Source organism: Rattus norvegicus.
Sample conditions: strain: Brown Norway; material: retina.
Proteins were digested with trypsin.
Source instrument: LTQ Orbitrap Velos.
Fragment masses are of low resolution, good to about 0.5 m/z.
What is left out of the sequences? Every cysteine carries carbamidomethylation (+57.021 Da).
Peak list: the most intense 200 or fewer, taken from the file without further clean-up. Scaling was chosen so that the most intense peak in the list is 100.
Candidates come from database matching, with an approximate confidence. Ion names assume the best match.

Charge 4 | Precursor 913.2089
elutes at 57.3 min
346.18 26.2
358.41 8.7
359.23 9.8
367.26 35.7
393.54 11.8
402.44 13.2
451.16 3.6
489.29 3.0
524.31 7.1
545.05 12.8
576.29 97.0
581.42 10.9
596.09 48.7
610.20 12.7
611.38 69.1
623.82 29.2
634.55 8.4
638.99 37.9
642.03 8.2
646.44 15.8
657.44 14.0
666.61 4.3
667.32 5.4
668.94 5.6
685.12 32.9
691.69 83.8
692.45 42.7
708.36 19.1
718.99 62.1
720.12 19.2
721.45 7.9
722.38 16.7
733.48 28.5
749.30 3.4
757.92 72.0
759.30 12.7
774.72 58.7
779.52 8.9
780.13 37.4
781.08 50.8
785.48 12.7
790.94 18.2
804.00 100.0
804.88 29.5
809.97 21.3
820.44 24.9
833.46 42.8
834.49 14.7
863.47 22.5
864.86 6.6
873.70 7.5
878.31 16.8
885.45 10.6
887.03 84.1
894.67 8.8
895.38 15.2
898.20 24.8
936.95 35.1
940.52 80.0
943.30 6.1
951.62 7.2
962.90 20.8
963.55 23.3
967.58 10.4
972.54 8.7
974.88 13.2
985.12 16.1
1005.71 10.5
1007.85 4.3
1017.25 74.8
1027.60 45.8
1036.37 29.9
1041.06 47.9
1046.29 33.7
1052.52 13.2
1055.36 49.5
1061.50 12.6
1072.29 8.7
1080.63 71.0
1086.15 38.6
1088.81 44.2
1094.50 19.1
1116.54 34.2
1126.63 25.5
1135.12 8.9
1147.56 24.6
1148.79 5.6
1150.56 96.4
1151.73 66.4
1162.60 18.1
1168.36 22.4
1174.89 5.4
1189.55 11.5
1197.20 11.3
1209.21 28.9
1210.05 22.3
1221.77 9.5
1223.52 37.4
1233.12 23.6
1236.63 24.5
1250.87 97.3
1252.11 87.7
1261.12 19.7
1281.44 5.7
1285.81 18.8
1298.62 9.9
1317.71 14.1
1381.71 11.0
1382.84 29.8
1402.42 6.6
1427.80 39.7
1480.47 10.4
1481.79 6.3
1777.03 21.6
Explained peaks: y10+ at 1150.56, y11+ +A at 1221.77, y11++ at 611.38, y12+ +C at 1381.71, b14++ at 779.52, b16++ +PA at 863.47, b21++ at 1135.12, b23++ +CA at 1250.87, b12-H2O+ at 1298.62, b19++ or y9-NH3+ at 1036.37, y10+ iso1 at 1151.73
Interpretation: CLGELICTLNAAKLPADTEVVCAPPTAYIDFAR 90%
Precursor error: +2.0 ppm | Backbone bonds with an ion: 5 of 32 | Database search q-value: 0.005 | Neutral mass: 3648.806 Da | Stretches of unproven order: C1-L14, P15-A16, D17-V21, P24-R33